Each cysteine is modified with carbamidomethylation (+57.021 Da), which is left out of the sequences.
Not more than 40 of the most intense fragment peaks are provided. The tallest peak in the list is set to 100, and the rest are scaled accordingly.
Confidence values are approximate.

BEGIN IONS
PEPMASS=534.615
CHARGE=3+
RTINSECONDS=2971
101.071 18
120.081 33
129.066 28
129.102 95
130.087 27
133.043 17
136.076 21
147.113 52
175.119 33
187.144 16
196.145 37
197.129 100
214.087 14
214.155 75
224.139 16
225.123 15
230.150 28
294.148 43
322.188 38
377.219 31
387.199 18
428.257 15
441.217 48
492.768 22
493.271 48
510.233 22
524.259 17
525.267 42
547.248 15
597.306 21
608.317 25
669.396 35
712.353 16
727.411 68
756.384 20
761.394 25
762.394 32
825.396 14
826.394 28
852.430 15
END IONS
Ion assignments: Imm-Y 136.076, y1+ 175.119, y3+ 387.199, y4+ 524.259, b11++ 608.317, y7+ 852.430
Likeliest peptide: STLALTYAEKHPDR
ID confidence: 35%
Other candidates: AKEAEQVRLDNEAK selected as M+1 (prob. 20%)
Precursor neutral mass: 1600.823 Da

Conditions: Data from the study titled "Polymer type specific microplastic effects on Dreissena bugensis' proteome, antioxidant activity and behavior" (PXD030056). The sample was taken from Dreissena rostriformis bugensis. Recorded for this sample: material: digestive gland. Proteins were digested with trypsin. The instrument used was Q Exactive HF-X.